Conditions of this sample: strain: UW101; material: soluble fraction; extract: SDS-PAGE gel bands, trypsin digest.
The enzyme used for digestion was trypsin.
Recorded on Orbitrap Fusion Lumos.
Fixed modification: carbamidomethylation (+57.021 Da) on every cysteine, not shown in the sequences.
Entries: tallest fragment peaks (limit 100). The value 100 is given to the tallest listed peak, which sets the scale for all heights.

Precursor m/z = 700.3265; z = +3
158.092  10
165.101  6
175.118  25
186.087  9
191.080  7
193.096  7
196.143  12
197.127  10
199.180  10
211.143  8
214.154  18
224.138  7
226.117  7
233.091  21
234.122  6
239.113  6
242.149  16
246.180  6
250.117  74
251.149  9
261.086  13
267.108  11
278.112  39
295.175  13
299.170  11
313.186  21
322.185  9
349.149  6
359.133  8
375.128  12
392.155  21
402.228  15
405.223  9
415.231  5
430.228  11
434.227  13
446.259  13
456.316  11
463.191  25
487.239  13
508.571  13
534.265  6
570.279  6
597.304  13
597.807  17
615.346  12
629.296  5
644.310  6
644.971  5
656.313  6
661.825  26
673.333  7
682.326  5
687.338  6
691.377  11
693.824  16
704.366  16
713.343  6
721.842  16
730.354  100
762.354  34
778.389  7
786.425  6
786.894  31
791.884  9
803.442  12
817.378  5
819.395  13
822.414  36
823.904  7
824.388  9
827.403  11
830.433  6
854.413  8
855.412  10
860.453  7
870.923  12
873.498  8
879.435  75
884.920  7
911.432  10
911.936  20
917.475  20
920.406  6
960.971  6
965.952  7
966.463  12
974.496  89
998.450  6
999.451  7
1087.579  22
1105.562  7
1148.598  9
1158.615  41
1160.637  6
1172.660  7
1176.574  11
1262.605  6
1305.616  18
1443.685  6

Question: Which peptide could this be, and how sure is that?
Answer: NYNAIHENFEIREM(+15.99)FR
Match probability: 99%
Other possibilities: none close

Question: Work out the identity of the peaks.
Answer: 158.09 is y1-NH3, 175.12 is y1, 250.12 is a2, 261.09 is b2-NH3, 278.11 is b2, 299.17 is int. NAI, 322.19 is y2, 349.15 is int. YNA, 375.13 is b3-NH3, 392.16 is b3, 402.23 is y6-CH4SO^2, 405.22 is y3-CH4SO, 434.23 is y6^2, 463.19 is b4, 534.27 is y4-CH4SO, 597.30 is y9-CH4SO^2, 597.81 is y9-CH4SO^2 M+1, 629.30 is y9^2, 661.83 is y10-CH4SO^2, 693.82 is y10^2, 730.35 is y11-CH4SO^2, 762.35 is y11^2, 803.44 is y6-CH4SO, 822.41 is y13-CH4SO^2, 854.41 is y13^2, 879.44 is y14-CH4SO^2, 911.43 is y14^2, 911.94 is y14^2 M+1
Further peaks fit a co-eluting peptide: QIAIGGGVSANSGIR [z=2] - 242.15 is b2, 313.19 is b3, 704.37 is y7, 860.45 is y9, 917.48 is y10, 974.50 is y11, 1087.58 is y12, 1158.62 is y13